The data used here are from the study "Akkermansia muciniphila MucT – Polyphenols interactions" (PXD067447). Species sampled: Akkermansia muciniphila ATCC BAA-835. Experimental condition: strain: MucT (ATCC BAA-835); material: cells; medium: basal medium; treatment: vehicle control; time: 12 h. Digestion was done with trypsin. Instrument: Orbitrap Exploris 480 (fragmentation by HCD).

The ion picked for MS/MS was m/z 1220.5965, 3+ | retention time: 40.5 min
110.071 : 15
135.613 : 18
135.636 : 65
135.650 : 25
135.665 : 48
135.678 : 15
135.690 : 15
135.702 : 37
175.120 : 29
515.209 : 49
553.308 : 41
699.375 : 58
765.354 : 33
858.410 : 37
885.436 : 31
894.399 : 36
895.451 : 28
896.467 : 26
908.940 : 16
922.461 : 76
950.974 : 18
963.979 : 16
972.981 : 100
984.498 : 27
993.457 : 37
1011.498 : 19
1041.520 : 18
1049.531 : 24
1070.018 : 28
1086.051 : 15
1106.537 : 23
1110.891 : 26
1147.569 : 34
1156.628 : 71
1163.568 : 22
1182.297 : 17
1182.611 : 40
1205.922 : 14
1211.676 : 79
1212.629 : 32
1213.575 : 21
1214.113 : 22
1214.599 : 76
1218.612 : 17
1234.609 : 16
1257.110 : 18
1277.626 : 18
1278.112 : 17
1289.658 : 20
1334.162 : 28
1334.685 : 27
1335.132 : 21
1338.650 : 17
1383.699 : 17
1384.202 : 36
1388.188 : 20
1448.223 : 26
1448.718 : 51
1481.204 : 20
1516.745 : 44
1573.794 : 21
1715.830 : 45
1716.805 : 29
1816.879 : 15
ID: DVDNALHEVIQTWGHKTPEEAAAYVADMKQHR
Certainty: 99%
Theoretical neutral mass: 3658.7587 Da; Intensity explained: 60%; Backbone bonds with an ion: 20 of 31; Protein match: assimilatory sulfite reductase (NADPH) (Amuc_0631, B2UPJ1); Protein positions: 338-369; Species: Akkermansia muciniphila; Precursor neutral mass: 3658.768 Da; Order not fixed by the main ion series: D1-D3, N4-A5, T12-W13, P18-A21, A26-D27, M28-H31
Peak annotations: 175.120: y1 +R; 699.375: y5; 885.436: y7 +AD; 984.498: y8 +V; 1147.569: y9 +Y; 1218.612: y10 +A; 1289.658: y11 +A; 1816.879: y16; 908.940: y16²⁺; 1041.520: y18²⁺ +HK; 1070.018: y19²⁺ +G; 1213.575: y21²⁺ +TW; 1277.626: y22²⁺ +Q; 1334.162: y23²⁺ +I; 1383.699: y24²⁺ +V; 1448.223: y25²⁺ +E; 1516.745: y26²⁺ +H; 1110.891: y29³⁺ +NAL; 515.209: b5; 765.354: b7 +LH; 894.399: b8 +E; 993.457: b9 +V; 1106.537: b10 +I; 1234.609: b11 +Q; 1715.830: b15; 858.410: b15²⁺; 922.461: b16²⁺ +K; 972.981: b17²⁺ +T; 1257.110: b23²⁺; 1338.650: b24²⁺ +Y; 1388.188: b25²⁺ +V; 1481.204: b27²⁺ +AD; 963.979: b17-H2O²⁺; 1214.599: precursor-H2O³⁺; 110.071: imm H; 1384.202: y24²⁺+i; 1448.718: y25²⁺+i